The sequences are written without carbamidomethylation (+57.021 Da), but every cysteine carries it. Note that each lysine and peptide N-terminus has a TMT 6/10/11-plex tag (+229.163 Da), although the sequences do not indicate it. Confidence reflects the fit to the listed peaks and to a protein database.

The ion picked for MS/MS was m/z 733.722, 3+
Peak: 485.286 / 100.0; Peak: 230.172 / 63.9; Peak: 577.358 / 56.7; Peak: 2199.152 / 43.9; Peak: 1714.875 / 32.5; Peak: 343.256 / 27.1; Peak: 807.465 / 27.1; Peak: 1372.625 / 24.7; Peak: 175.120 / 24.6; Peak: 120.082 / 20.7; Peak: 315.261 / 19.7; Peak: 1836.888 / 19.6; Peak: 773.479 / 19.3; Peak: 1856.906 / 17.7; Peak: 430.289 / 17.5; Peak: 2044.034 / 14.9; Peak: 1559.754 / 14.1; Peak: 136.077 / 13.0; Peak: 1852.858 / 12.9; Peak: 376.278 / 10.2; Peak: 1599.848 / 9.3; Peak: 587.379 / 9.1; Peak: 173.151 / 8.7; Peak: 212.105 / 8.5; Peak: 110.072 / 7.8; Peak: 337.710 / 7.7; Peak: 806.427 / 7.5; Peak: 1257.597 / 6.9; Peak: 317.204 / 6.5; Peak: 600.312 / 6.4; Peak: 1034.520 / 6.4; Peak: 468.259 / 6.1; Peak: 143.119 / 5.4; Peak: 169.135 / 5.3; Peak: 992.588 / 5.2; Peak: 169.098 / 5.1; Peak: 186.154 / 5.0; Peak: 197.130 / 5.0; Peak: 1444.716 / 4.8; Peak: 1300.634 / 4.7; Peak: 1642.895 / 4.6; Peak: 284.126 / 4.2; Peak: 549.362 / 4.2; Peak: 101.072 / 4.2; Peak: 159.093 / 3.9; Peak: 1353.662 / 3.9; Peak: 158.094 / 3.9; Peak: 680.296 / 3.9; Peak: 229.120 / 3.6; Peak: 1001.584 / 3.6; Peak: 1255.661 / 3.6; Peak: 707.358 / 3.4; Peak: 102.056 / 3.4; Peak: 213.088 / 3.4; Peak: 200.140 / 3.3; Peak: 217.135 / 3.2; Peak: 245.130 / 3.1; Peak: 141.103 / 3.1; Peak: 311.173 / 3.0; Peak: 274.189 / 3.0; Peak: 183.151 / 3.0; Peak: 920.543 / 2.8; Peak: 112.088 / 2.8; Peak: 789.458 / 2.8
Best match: LPFYGIAVLCVDDPNVR + a sodium ion in place of a proton (+21.982 Da) (site open)
Confidence: fairly high, 90%
Other candidates: -
Source protein: UDP-N-acetylmuramate--L-alanine ligase (murC, Q0K6M5); Protein positions: 207-223
Interpreted peaks:
Peak: 485.286 / 100.0 <y4>; Peak: 230.172 / 63.9 <cleaved tag>; Peak: 577.358 / 56.7 <n/a>; Peak: 2199.152 / 43.9 <parent>; Peak: 1714.875 / 32.5 <b13>; Peak: 343.256 / 27.1 <b1>; Peak: 807.465 / 27.1 <b5>; Peak: 1372.625 / 24.7 <n/a>; Peak: 175.120 / 24.6 <y1>; Peak: 120.082 / 20.7 <Imm-F>; Peak: 315.261 / 19.7 <a1>; Peak: 1836.888 / 19.6 <n/a>; Peak: 773.479 / 19.3 <n/a>; Peak: 1856.906 / 17.7 <y16>; Peak: 430.289 / 17.5 <n/a>; Peak: 2044.034 / 14.9 <n/a>; Peak: 1559.754 / 14.1 <n/a>; Peak: 136.077 / 13.0 <Imm-Y>; Peak: 1852.858 / 12.9 <n/a>; Peak: 376.278 / 10.2 <n/a>; Peak: 1599.848 / 9.3 <b12>; Peak: 587.379 / 9.1 <b3>; Peak: 173.151 / 8.7 <n/a>; Peak: 212.105 / 8.5 <internal-PN>; Peak: 110.072 / 7.8 <n/a>; Peak: 337.710 / 7.7 <n/a>; Peak: 806.427 / 7.5 <n/a>; Peak: 1257.597 / 6.9 <n/a>; Peak: 317.204 / 6.5 <n/a>; Peak: 600.312 / 6.4 <y5>; Peak: 1034.520 / 6.4 <n/a>; Peak: 468.259 / 6.1 <y4-NH3>; Peak: 143.119 / 5.4 <n/a>; Peak: 169.135 / 5.3 <n/a>; Peak: 992.588 / 5.2 <n/a>; Peak: 169.098 / 5.1 <n/a>; Peak: 186.154 / 5.0 <n/a>; Peak: 197.130 / 5.0 <n/a>; Peak: 1444.716 / 4.8 <n/a>; Peak: 1300.634 / 4.7 <n/a>; Peak: 1642.895 / 4.6 <n/a>; Peak: 284.126 / 4.2 <n/a>; Peak: 549.362 / 4.2 <n/a>; Peak: 101.072 / 4.2 <n/a>; Peak: 159.093 / 3.9 <n/a>; Peak: 1353.662 / 3.9 <n/a>; Peak: 158.094 / 3.9 <y1-NH3>; Peak: 680.296 / 3.9 <n/a>; Peak: 229.120 / 3.6 <n/a>; Peak: 1001.584 / 3.6 <n/a>; Peak: 1255.661 / 3.6 <n/a>; Peak: 707.358 / 3.4 <n/a>; Peak: 102.056 / 3.4 <n/a>; Peak: 213.088 / 3.4 <internal-DP>; Peak: 200.140 / 3.3 <n/a>; Peak: 217.135 / 3.2 <internal-PF-CO>; Peak: 245.130 / 3.1 <internal-PF>; Peak: 141.103 / 3.1 <n/a>; Peak: 311.173 / 3.0 <internal-PNV>; Peak: 274.189 / 3.0 <y2>; Peak: 183.151 / 3.0 <n/a>; Peak: 920.543 / 2.8 <b6>; Peak: 112.088 / 2.8 <Imm-R-NH3>; Peak: 789.458 / 2.8 <b5-H2O>

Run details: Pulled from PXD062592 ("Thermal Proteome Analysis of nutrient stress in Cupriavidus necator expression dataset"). Organism of origin: Cupriavidus necator H16. Sample details: strain: H16; material: cells. The proteins underwent trypsin digestion. Measurements were performed with Q Exactive as the instrument. Fragment m/z values are singly charged equivalents where a charge could be assigned, and as recorded otherwise.